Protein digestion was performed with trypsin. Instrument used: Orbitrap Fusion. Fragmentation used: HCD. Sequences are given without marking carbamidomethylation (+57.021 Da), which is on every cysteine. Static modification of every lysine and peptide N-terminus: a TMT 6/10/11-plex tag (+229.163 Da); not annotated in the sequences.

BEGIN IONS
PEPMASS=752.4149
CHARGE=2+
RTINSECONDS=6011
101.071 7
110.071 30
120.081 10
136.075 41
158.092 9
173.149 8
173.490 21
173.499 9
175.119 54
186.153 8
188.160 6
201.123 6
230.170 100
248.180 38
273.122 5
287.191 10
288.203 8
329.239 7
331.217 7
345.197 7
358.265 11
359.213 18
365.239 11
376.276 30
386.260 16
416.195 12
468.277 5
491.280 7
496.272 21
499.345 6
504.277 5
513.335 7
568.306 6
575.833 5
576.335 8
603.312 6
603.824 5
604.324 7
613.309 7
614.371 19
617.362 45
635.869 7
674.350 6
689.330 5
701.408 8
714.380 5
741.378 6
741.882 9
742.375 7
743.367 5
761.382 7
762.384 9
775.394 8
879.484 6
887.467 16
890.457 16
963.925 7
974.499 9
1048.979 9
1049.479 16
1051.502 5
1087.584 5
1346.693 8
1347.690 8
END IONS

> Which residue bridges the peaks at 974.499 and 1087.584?
The match is leucine or isoleucine (L/I): gap 113.085, residue mass 113.084.

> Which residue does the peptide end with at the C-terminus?
Arginine, symbol R.

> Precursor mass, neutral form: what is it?
1502.815 Da; that is (m/z − 1.00728) times 2.

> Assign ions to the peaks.
y1 +R: 175.119
y5: 617.362
y8 +TGN[+0.9840]: 890.457
b1 +G: 287.191
b2 +V: 386.260
b3 +I: 499.345
b4 +D: 614.371
b7 +TGN[+0.9840]: 887.467
b8 +S: 974.499
b9 +L: 1087.584
y1-NH3: 158.092
y6-H2O: 714.380
a2: 358.265
intact tag: 230.170

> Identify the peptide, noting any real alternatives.
GVIDTGN[+0.9840]SLIER
Confidence: 0.98

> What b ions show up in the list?
b1, b2, b3, b4, b7, b8 and b9.